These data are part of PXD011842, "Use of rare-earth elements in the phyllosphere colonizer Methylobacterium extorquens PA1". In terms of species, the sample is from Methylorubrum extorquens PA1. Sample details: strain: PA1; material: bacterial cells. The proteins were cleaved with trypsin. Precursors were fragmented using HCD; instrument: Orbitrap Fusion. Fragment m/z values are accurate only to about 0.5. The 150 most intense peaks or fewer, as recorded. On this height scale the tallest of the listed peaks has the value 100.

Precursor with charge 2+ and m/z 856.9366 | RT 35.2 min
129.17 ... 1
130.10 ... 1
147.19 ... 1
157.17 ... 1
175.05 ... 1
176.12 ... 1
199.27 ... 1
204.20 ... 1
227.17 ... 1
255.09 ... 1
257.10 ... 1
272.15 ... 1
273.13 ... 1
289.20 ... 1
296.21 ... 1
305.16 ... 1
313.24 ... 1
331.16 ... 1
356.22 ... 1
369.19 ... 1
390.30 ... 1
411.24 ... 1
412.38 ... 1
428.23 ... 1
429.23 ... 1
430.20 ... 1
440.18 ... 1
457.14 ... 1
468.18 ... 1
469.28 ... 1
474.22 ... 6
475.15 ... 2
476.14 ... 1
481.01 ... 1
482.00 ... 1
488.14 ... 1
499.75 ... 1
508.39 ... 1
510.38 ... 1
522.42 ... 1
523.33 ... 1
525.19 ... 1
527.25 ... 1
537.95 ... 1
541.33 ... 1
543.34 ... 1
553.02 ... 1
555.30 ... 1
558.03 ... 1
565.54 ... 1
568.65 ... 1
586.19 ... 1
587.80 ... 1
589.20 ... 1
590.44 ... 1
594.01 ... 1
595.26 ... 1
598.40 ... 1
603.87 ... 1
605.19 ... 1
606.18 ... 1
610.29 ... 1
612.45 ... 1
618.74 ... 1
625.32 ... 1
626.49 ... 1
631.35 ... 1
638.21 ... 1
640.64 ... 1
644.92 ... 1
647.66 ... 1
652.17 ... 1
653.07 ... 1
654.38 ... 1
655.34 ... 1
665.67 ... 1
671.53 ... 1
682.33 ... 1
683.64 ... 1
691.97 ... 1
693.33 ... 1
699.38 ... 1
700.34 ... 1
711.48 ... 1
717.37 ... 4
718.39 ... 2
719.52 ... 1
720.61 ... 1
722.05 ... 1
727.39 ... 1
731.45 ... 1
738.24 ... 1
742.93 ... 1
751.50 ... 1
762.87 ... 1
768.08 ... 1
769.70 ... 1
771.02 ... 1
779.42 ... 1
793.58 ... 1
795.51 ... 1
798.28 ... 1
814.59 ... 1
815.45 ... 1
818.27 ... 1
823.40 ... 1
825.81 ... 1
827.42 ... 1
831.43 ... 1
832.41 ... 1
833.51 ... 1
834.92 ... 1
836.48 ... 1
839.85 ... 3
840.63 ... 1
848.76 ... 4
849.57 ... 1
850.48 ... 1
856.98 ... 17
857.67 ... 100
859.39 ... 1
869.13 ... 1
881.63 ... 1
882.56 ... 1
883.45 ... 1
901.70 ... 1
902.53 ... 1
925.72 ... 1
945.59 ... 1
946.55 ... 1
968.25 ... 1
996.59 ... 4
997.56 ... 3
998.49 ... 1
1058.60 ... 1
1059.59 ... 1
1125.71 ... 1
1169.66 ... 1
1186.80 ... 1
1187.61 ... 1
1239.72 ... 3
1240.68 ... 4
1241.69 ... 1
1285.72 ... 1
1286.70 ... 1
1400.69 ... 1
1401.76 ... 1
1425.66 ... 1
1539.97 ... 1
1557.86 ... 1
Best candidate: GVRDVQLIDQDGQNR
Confidence: confident
Molecular formula: C69H117N25O26; Explained intensity: 18%; Bonds covered: 10 of 14; Protein match: Translation initiation factor IF-3 (infC, B7KV98); Organism: Methylorubrum extorquens; Observed mass: 1711.859 Da; Residues the ladder does not order: G1-R3, Q10-D11, G12-Q13
Assigned peaks:
m/z 129.17: a2
m/z 175.05: y1
m/z 272.15: y2-NH3
m/z 289.20: y2
m/z 296.21: b3-NH3
m/z 313.24: b3
m/z 411.24: b4-NH3
m/z 428.23: b4
m/z 429.23: b4 isotope
m/z 474.22: y4
m/z 475.15: y4 isotope
m/z 510.38: b5-NH3
m/z 527.25: b5
m/z 655.34: b6
m/z 699.38: y6-H2O
m/z 700.34: y6-NH3
m/z 717.37: y6
m/z 718.39: y6 isotope
m/z 751.50: b7-NH3
m/z 832.41: y7
m/z 833.51: y7 isotope
m/z 881.63: b8
m/z 882.56: b8 isotope
m/z 945.59: y8
m/z 946.55: y8 isotope
m/z 996.59: b9
m/z 997.56: b9 isotope
m/z 1058.60: y9
m/z 1239.72: b11
m/z 1285.72: y11
m/z 1400.69: y12